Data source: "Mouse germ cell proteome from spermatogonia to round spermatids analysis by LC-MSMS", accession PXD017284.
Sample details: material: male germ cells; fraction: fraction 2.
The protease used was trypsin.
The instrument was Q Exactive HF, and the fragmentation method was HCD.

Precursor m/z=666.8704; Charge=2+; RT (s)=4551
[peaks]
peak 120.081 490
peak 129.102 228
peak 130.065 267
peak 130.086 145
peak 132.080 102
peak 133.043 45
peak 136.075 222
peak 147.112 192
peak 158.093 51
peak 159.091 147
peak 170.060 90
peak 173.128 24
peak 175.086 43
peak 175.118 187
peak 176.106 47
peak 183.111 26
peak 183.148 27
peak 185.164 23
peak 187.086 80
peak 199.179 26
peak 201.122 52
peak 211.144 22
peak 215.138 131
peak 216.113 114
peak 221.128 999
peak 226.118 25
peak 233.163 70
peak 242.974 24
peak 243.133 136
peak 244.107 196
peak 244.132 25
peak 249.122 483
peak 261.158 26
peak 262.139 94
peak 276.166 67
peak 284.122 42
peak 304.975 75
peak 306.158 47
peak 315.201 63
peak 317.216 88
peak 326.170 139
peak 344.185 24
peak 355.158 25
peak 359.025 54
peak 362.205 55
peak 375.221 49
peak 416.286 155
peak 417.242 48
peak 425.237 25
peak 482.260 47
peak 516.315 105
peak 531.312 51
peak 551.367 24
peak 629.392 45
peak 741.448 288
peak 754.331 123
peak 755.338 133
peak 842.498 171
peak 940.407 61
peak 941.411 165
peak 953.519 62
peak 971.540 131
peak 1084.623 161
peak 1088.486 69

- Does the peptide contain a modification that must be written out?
  Nope.

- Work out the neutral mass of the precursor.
  M = (m/z − 1.00728) × 2 = 1331.726 Da.

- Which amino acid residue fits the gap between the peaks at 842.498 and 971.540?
  The spacing of 129.042 matches glutamate (E), whose residue mass is 129.043.

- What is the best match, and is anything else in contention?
  TFLETPLDVGIK, confident

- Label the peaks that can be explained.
  221.128 [a2] | 120.081 [Imm-F] | 249.122 [b2] | 741.448 [y7] | 129.102 [y1-H2O] | 147.112 [y1] | 842.498 [y8] | 1084.623 [y10] | 416.286 [y4] | 130.086 [y1-NH3] | 326.170 [internal PLD] | 243.133 [internal LE] | 971.540 [y9] | 215.138 [internal LE-CO] | 317.216 [y3] | 233.163 [internal FL-CO] | 953.519 [y9-H2O] | 362.205 [b3] | 531.312 [y5] | 482.260 [internal PLDVG] | 183.148 [internal PL-CO] | 261.158 [internal FL] | 425.237 [internal PLDV] | 211.144 [internal PL]

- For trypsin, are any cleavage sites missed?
  There are none.

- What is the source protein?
  Rap guanine nucleotide exchange factor (GEF) 6 (Rapgef6, Q5NCJ1), residues 449 to 460.

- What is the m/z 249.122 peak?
  For m/z 249.122, the assignment is b2: the first 2 residues (TF), charge 1+.